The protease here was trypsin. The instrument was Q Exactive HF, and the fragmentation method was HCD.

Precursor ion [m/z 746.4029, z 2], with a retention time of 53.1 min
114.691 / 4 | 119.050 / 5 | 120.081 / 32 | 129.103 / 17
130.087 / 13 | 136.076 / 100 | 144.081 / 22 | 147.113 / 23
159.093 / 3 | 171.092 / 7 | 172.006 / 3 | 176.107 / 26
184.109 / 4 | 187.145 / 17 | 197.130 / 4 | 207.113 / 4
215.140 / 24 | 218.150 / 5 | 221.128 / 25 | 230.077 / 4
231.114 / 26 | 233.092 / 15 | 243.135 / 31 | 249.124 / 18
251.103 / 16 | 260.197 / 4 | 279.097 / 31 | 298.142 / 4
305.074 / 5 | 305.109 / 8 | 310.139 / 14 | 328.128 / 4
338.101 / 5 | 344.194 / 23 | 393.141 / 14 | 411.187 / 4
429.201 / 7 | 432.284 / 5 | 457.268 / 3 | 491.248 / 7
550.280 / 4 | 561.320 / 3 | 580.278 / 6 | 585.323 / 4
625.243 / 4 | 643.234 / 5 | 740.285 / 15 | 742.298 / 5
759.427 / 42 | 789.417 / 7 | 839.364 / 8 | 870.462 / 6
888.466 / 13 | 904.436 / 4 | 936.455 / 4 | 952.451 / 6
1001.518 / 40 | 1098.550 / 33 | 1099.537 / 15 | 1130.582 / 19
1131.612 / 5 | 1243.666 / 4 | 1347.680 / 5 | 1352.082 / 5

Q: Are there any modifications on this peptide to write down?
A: The answer is no.

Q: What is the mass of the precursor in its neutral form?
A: A neutral mass of 1490.791 Da follows from (m/z − 1.00728) × 2.

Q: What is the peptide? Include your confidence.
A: FTLEIEPTETIAK
Match probability: 0.99

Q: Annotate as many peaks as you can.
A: 120.081 -> Imm-F | 129.103 -> y1-H2O | 130.087 -> y1-NH3 | 147.113 -> y1 | 218.150 -> y2 | 221.128 -> a2 | 231.114 -> b2-H2O | 249.124 -> b2 | 344.194 -> b3-H2O | 432.284 -> y4 | 457.268 -> int TLEI | 491.248 -> b4 | 561.320 -> y5 | 759.427 -> y7 | 870.462 -> y8-H2O | 888.466 -> y8 | 1130.582 -> y10 | 1243.666 -> y11
Probably mixed in: YDNPPDWEDVIK (2+), giving 260.197 -> y2 | 279.097 -> b2 | 393.141 -> b3 | 789.417 -> y6 | 904.436 -> y7 | 1098.550 -> y9